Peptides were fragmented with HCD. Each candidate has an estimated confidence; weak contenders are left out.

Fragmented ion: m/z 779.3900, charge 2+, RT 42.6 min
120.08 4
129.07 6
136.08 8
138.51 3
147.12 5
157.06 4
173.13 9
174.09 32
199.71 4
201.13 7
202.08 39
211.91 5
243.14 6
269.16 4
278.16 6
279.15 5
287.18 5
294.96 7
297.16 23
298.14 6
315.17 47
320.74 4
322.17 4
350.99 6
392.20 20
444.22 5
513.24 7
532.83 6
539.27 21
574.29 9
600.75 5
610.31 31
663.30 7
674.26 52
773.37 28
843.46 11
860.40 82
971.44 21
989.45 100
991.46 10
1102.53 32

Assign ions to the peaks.
147.12 is y1 | 278.16 is y2 | 392.20 is y3 | 539.27 is y4 | 610.31 is y5 | 773.37 is y6 | 860.40 is y7 | 989.45 is y8 | 1102.53 is y9 | 971.44 is y8-H2O | 243.14 is int. LE | 120.08 is immonium F | 136.08 is immonium Y

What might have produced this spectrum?
  AAKNALESYAFNMK 99%

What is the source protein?
Heat shock 70 kDa protein 1-like (HSPA1L, P34931), residues 539 to 552.

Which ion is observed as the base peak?
Ion y8 is the peak at m/z 989.45: the last 8 residues (ESYAFNMK), charge 1+.

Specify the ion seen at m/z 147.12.
m/z 147.12 corresponds to y1, i.e. the last residue (K), charge 1+.